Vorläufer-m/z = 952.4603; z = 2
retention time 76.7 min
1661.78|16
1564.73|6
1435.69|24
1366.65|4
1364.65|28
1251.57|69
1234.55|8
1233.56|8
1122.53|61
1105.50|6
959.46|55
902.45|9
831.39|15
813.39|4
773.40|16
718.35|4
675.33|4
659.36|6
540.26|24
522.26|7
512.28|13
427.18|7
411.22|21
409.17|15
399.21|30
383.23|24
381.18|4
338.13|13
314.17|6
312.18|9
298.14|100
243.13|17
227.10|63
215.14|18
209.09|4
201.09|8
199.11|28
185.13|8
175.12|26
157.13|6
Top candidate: IEPEAIEYGENFISHR (99%)
Chemical formula: C85H126N22O28
Calculated monoisotopic mass: 1902.9112 Da
Bond coverage: 13 of 15
Measured neutral mass: 1902.906 Da
Order not shown by the fragments: I1-E2, F12-I13
Peak identities: 298.14 [internal PEA] | 1251.57 [y10] | 227.10 [internal EP] | 1122.53 [y9] | 959.46 [y8] | 399.21 [y3] | 1364.65 [y11] | 199.11 [internal EP-CO] | 175.12 [y1] | 540.26 [b5] | 1435.69 [y12] | 411.22 [internal PEAI] | 215.14 [a2] | 243.13 [b2] | 773.40 [y6] | 1661.78 [y14] | 831.39 [y14++] | 902.45 [y7] | 312.18 [y2] | 1234.55 [y10-NH3] | 185.13 [internal AI] | 1233.56 [y10-H2O] | 201.09 [internal EA] | 427.18 [internal EPEA] | 522.26 [b5-H2O] | 1564.73 [y13] | 659.36 [y5] | 1105.50 [y9-NH3] | 314.17 [internal EAI] | 157.13 [internal AI-CO] | 209.09 [internal EP-H2O] | 718.35 [y12++]

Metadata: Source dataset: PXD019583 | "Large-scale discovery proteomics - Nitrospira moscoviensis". Sample organism: Nitrospira moscoviensis. Sample details: run type: fraction series; strain: M-1; genome: NZ_CP011801.1; material: cells; medium: NOB mineral salts medium with nitrite; setting: membrane bioreactor, steady state; extract: soluble protein fraction, high pH reversed-phase fractionated; fraction: high pH fraction 4. Cleaved with trypsin. Spectra were acquired on Q Exactive.